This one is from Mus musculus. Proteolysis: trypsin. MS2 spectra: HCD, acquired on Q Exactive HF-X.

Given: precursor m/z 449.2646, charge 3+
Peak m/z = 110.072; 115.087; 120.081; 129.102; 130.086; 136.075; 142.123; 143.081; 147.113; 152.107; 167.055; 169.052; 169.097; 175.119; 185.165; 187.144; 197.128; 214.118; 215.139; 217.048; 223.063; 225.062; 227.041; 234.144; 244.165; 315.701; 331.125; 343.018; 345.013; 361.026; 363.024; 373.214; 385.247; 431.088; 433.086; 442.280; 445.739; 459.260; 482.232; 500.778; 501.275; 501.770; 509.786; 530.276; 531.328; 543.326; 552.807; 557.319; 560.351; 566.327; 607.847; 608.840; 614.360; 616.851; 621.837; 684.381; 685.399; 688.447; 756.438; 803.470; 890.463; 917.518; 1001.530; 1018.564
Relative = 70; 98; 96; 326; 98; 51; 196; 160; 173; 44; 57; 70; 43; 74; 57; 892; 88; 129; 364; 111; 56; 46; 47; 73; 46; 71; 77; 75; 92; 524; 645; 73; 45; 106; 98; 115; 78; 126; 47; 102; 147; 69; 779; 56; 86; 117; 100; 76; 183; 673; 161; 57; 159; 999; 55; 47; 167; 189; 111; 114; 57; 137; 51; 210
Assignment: ITITNDKGRLSK
How sure: almost certain
Close rivals: -
Monoisotopic mass: 1344.7725 Da | Error: -0.4 ppm | Intensity explained: 58% | Bonds covered: 9 of 11 | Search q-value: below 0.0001
Ion assignments:
y1-H2O+ 129.102
y1-NH3+ 130.086
y1+ 147.113
a2+ 187.144
b2-H2O+ 197.128
b2+ 215.139
y2+ 234.144
internal-TND 331.125
y8++ 459.260
y9-H2O++ 500.778
y9-NH3++ 501.275
y9++ 509.786
y5-NH3+ 543.326
y10-H2O++ 557.319
y5+ 560.351
y10++ 566.327
y11-H2O++ 607.847
y11++ 616.851
y6+ 688.447
y7+ 803.470
y8+ 917.518
y9-NH3+ 1001.530
y9+ 1018.564